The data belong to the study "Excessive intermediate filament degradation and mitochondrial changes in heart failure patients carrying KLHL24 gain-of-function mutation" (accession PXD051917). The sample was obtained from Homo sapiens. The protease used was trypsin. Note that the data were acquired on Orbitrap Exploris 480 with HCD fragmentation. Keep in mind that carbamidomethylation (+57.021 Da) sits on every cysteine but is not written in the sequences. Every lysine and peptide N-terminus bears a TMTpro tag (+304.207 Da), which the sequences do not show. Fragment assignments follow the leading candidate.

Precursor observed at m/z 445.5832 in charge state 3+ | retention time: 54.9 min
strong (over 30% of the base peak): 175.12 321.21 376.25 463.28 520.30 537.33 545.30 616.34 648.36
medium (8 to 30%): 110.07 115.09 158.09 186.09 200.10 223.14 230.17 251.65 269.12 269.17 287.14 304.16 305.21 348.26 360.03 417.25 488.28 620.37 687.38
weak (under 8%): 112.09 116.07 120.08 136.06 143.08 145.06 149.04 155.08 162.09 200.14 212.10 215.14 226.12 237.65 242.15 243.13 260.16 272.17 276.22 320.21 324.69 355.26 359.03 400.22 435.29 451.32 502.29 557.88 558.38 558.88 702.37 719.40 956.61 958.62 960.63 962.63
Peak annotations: y5 = 545.30, y1 = 175.12, b4 = 648.36, b3 = 520.30, y6 = 616.34, b2 = 463.28, b1 = 376.25, y7 = 687.38, whole tag = 305.21, y3 = 417.25, a4 = 620.37, y4 = 488.28, internal-QA = 200.10, internal-AA-CO = 115.09, y2-NH3 = 287.14, y2 = 304.16, internal-GQ = 186.09, a1 = 348.26, y1-NH3 = 158.09, b3-H2O = 502.29, internal-GAL = 242.15, internal-LE = 243.13, y3-NH3 = 400.22, b5 = 719.40, internal-SG = 145.06, internal-AA = 143.08, b5-NH3 = 702.37, immonium R-NH3 = 112.09, internal-LE-CO = 215.14, a2 = 435.29
Leading candidate: ASGQAAGALER (confidence 0.99)
Elemental formula: C49[13C]7H96N16[15N]2O19; Precursor error: +0.2 ppm; Bond coverage: 10 of 10; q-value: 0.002; Protein match: Malonyl-CoA decarboxylase, mitochondrial (MLYCD, O95822); Position in protein: 28-38; Cleavage: one end was not made by the enzyme